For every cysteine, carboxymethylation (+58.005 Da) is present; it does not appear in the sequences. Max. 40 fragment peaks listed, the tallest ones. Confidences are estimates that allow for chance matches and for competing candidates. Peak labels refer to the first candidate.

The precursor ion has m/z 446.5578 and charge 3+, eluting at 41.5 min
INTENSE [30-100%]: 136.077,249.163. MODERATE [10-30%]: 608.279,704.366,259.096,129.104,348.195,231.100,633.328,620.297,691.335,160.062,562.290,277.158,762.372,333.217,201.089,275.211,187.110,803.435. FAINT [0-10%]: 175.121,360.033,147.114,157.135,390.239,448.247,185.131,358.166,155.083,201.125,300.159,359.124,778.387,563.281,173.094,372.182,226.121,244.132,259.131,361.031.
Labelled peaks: y1 +K (147.11), y2 +K (275.21), y3 +D (390.24), y5 +GD (562.29), y6 +T(fo) (691.34), y7 +A (762.37), b2 +YL (277.16), b3 +A (348.20), y1-18 (129.10), y3-17(2+) (187.11), y4-18(2+) (244.13), a2 (249.16), int. LA-28 (157.14), int. AE-28 (173.09), int. LA (185.13), int. AE (201.09), int. AEV (300.16), immonium Y (136.08)
Possible peptides:
1. YLAEVAT(fo)GDDKK, 90%
Mods: formylation on T7 | Chemical formula: C58H92N14O22 | Calculated mass: 1336.6511 Da | Precursor mass error: +0.4 ppm | Backbone bonds with an ion: 8 of 11 | From protein: Stratifin (SFN, A0A8D0RRT7) | Location: 130-141 | Taxon: Sus scrofa | Order not shown by the fragments: Y1-L2, E4-V5, G8-D9

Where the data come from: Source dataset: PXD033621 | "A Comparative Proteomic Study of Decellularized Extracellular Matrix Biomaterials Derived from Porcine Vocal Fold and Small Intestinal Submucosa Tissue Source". The specimen is from Sus scrofa. The sample: material: small intestinal submucosa; treatment: decellularized (commercial). Digestion protease: trypsin. Data acquired on Orbitrap Fusion.